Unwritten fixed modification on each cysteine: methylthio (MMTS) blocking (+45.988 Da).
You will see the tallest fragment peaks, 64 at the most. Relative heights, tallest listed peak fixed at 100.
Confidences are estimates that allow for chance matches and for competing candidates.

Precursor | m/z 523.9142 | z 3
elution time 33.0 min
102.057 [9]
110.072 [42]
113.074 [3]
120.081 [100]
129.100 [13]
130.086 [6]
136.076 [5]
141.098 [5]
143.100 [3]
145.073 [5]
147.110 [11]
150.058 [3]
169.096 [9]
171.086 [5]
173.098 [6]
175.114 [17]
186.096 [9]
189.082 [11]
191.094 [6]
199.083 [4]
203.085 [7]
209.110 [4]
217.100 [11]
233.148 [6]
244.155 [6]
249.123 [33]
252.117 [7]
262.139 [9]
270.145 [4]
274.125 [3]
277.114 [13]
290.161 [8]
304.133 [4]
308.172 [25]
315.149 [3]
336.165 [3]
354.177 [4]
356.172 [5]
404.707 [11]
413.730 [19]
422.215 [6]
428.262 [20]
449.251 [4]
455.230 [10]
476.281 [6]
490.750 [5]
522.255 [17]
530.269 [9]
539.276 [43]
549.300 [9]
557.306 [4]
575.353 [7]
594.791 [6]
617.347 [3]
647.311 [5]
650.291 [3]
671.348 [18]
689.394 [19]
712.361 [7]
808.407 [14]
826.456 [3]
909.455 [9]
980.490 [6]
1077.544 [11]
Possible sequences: {"FESEPATHNEPGVR": 0.99}
Molecular formula: C67H100N20O24
Mass error: -0.7 ppm
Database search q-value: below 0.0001
From protein: Septin 11 (SEPTIN11, A0A8V0XBE4)
Residues: 66-79
Species: Gallus gallus
Stretches of unproven order: F1-E2, S3-E4, P11-R14
Ions assigned: {"110.072": "Imm-H", "120.081": "Imm-F", "169.096": "internal-PA", "249.123": "a2", "270.145": "internal-PAT", "404.707": "y7++", "428.262": "y4", "455.230": "y8++", "490.750": "y9++", "530.269": "y10-H2O++", "539.276": "y10++", "557.306": "y5", "594.791": "y11-H2O++", "647.311": "y12++", "650.291": "internal-PATHNE", "671.348": "y6", "808.407": "y7", "909.455": "y8", "980.490": "y9", "1077.544": "y10"}

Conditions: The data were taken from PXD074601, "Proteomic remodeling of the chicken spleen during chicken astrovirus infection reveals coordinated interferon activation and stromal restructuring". Organism(s): Gallus gallus. Sample conditions: strain: specific-pathogen-free White Leghorn; material: spleen; time: 4 days post-infection. Proteolysis: trypsin. The measurements were made on Q Exactive.